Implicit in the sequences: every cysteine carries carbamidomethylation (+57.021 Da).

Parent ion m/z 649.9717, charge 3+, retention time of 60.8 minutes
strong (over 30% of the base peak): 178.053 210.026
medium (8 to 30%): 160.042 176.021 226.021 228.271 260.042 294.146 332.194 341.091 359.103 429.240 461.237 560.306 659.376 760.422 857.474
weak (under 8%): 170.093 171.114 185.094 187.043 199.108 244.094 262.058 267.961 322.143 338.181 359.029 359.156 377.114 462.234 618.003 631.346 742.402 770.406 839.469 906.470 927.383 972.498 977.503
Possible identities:
1. ESCINESGVDPTVVENAK 90%
Mods: only the fixed ones | Mass error: +2.1 ppm | Matched intensity: 33% | Backbone bonds with an ion: 8 of 17
Identified fragments:
  332.194 y3
  359.103 b3-H2O
  359.156 internal SGVD
  377.114 b3
  429.240 y8++
  461.237 y4
  560.306 y5
  659.376 y6
  760.422 y7
  839.469 y8-H2O
  857.474 y8
  972.498 y9

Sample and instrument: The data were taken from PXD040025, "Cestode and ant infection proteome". The material is from Temnothorax nylanderi. Digestion of the proteins employed trypsin. Acquisition details: instrument Q Exactive HF, fragmentation HCD.